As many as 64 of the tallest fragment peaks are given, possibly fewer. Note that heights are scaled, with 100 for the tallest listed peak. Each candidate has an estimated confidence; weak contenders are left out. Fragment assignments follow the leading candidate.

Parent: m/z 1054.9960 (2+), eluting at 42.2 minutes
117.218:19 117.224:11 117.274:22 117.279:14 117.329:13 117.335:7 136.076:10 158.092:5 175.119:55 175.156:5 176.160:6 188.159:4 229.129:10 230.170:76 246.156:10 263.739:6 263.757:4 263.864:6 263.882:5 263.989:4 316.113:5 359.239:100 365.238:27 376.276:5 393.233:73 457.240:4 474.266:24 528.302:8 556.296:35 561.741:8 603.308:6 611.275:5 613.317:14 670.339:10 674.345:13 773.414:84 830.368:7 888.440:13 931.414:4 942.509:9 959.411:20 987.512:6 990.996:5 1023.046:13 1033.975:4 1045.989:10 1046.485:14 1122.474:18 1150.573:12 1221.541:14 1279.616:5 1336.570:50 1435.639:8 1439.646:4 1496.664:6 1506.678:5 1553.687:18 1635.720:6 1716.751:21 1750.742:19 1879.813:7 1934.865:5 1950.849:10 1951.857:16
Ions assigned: 136.076 [imm(Y)], 158.092 [y1-NH3], 175.119 [y1], 229.129 [y2-NH3], 230.170 [cleaved tag], 246.156 [y2], 316.113 [internal-AED], 359.239 [y3], 365.238 [a1], 393.233 [b1], 457.240 [y4-NH3], 474.266 [y4], 528.302 [a2], 556.296 [b2], 603.308 [y5], 613.317 [b3], 670.339 [b4], 674.345 [y6], 773.414 [y7], 830.368 [b5], 888.440 [y8], 931.414 [a6], 959.411 [b6], 987.512 [y9], 1045.989 [prec-H2O++], 1046.485 [prec-NH3++], 1122.474 [b7], 1150.573 [y10], 1221.541 [b8], 1279.616 [y11], 1336.570 [b9], 1435.639 [b10], 1439.646 [y12], 1496.664 [y13], 1506.678 [b11], 1553.687 [y14], 1635.720 [b12], 1716.751 [y15], 1750.742 [b13], 1934.865 [b15]
Peptide matches:
1. [TMT6plex]-YYGGC[Carbamidomethyl]EYVDVAEDIAR [99%]
Modified residues: a TMT 6/10/11-plex tag on the N-terminus and carbamidomethylation on C5
Elemental formula: C90[13C]4H138N21[15N]O31S
Monoisotopic mass: 2107.9724 Da
Backbone bonds with an ion: 15 of 15
Source protein: Serine hydroxymethyltransferase (glyA, A0ABX6NE86)
Taxon: Oceanidesulfovibrio marinus
Residues the ladder does not order: none

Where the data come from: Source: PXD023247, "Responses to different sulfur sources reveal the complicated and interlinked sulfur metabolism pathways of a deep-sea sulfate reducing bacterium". The sample was taken from Oceanidesulfovibrio marinus. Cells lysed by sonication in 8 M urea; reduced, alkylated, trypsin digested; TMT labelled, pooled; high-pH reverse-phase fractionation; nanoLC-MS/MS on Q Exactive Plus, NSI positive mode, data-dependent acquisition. The sample: run type: fraction series; strain: CS1; material: cells. For digestion, trypsin was used. Instrument: Q Exactive Plus; fragmentation: HCD.